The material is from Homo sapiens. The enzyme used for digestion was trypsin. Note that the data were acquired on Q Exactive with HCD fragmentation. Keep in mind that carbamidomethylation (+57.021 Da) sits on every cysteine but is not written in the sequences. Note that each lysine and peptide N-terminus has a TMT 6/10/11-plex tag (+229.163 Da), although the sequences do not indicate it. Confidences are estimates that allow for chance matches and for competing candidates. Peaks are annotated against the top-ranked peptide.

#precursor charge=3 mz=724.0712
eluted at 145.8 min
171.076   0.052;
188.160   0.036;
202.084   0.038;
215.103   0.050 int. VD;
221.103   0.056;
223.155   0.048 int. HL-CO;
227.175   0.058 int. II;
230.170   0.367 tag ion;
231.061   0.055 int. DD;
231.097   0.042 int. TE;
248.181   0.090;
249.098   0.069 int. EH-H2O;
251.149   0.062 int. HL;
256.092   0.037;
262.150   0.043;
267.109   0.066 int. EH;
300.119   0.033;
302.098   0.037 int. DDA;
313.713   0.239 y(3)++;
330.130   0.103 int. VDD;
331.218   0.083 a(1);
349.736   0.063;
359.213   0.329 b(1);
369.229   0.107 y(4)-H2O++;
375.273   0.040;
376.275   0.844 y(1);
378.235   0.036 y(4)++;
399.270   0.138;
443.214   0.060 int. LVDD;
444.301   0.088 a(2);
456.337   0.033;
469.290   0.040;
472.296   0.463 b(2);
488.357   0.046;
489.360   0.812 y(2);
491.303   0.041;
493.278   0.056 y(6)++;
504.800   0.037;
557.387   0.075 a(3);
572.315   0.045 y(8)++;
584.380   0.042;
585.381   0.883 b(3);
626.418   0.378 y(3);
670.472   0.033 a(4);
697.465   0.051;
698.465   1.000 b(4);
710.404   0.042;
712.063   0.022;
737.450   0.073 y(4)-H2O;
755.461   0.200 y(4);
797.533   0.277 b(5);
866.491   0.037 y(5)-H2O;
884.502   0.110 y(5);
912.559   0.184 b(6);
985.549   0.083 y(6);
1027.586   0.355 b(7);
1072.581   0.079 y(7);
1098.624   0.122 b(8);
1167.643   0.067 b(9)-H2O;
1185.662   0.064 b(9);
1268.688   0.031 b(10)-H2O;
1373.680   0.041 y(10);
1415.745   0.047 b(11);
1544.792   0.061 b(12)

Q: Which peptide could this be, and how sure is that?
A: EIILVDDASTEEHLK
Confidence: 99%